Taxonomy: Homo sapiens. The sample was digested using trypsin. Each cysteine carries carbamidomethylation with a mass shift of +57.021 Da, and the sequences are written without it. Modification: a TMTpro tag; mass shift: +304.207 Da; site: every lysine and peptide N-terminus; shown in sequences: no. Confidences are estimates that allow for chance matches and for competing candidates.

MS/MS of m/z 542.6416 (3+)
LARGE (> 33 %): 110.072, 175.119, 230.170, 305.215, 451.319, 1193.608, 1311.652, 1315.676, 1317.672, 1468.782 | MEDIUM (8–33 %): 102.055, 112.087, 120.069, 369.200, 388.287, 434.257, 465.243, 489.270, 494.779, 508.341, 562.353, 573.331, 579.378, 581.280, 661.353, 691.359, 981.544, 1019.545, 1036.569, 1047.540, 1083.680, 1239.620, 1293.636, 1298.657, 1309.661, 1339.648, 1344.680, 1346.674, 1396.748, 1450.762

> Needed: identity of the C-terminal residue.
Lysine [K].

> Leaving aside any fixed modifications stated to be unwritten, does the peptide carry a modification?
No, none to report.

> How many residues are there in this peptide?
Peptide length = 9 residues.

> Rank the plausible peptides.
{"ERPSSGEQK": "high, 99%"}

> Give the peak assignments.
immonium E (102.055), immonium R-NH3 (112.087), whole tag (305.215), b1 (434.257), y1 (451.319), b2-NH3 (573.331), y2 (579.378), a7 (1019.545), b7 (1047.540)